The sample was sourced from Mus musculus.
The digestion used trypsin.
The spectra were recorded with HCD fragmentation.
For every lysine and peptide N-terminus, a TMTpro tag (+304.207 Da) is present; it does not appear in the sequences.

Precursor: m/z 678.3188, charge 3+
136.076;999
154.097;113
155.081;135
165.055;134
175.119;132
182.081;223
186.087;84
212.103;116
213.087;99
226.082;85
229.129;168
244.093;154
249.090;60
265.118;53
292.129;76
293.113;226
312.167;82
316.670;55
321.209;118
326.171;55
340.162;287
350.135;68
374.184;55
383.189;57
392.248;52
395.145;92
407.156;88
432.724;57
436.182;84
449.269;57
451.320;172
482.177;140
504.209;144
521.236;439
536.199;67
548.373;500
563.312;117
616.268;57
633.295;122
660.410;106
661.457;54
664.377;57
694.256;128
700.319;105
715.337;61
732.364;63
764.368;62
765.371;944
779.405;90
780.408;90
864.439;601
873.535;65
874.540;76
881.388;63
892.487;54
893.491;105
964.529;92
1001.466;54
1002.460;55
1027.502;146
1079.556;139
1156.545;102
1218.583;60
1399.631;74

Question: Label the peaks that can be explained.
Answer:
136.076 immonium Y
155.081 internal PG
182.081 y1
186.087 internal GQ
212.103 internal PGG
226.082 internal EN-H2O
244.093 internal EN
292.129 y2-H2O
293.113 y2-NH3
340.162 internal PGGQ
350.135 y3-NH3
392.248 b1
407.156 y4-NH3
449.269 b2
504.209 y5-NH3
521.236 y5
536.199 internal YENE
563.312 b3
765.371 b5
864.439 b6
1027.502 b7
1156.545 b8
1399.631 b10

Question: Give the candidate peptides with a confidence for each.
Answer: SGNSDVYENEIPGGQY - 0.99